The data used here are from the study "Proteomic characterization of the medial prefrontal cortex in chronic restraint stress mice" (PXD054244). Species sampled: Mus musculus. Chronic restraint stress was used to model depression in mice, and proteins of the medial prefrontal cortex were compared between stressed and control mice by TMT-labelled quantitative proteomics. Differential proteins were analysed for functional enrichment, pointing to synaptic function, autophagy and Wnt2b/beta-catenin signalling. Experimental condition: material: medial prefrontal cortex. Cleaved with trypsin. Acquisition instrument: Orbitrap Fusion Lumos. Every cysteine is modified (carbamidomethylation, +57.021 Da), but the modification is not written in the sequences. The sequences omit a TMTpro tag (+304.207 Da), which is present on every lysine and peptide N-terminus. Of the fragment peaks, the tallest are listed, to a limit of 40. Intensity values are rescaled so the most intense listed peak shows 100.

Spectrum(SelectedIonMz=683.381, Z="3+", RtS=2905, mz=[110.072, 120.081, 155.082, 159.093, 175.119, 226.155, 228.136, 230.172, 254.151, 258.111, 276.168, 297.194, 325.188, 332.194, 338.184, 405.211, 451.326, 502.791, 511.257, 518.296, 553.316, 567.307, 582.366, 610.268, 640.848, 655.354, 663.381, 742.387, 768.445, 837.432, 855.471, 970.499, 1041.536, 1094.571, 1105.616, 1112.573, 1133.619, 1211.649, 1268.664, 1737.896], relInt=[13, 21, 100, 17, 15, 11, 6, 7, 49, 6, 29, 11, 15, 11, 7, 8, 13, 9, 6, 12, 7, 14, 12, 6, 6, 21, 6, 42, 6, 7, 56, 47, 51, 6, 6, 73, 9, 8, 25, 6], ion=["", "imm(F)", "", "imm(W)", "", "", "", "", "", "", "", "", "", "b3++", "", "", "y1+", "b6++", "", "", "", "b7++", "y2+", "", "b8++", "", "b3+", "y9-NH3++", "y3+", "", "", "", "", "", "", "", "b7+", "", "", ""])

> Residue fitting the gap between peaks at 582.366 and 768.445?
Measured gap 186.079 versus residue mass 186.079: a match to tryptophan (W).

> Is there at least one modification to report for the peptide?
No, nothing to report.

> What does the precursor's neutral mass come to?
Result 2047.121 Da; calc: (m/z − 1.00728) × 3.

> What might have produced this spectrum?
RSDLVEEFWMK
Reliability: 0.99

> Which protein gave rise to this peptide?
[F-actin]-monooxygenase MICAL3 (Mical3, Q8CJ19), residues 1318 to 1328.